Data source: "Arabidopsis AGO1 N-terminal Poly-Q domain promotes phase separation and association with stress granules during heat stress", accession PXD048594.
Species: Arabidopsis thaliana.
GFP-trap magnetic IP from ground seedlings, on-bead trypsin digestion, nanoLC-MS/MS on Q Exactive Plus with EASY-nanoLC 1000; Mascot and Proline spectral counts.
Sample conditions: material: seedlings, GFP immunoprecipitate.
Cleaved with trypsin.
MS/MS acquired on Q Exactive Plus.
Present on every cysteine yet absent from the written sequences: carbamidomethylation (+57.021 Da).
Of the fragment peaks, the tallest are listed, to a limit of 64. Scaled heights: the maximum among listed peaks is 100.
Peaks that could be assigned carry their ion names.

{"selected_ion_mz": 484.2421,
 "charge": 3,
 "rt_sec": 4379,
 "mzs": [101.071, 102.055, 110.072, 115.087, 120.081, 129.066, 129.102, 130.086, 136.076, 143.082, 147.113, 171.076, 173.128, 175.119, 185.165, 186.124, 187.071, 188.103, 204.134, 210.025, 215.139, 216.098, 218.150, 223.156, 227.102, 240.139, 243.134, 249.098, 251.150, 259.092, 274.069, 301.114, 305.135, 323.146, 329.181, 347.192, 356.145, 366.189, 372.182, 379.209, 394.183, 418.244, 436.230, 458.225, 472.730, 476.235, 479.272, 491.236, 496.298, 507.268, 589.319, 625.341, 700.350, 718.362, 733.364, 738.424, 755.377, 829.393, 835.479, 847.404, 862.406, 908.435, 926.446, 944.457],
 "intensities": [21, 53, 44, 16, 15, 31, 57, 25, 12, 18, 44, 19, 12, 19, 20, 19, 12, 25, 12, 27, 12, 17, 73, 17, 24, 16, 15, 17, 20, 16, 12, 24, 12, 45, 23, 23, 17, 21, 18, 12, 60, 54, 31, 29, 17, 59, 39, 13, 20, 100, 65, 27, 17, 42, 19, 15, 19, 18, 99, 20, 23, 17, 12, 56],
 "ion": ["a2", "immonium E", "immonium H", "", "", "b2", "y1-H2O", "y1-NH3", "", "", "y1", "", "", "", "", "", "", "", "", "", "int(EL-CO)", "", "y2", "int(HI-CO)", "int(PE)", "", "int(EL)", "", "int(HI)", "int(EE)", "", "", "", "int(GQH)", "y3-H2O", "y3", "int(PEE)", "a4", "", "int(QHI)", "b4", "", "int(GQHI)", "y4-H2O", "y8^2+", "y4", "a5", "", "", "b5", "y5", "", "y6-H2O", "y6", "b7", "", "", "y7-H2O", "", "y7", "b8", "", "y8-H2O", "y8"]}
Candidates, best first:
1. AGQHIPEELEEAK (99%)
Mods: none; Calculated mass: 1449.7100 Da; Intensity explained: 66%; Bond coverage: 10 of 12; Organism: Arabidopsis thaliana; Observed mass: 1449.704 Da; Residues whose order the peaks leave open: A1-G2, Q3-H4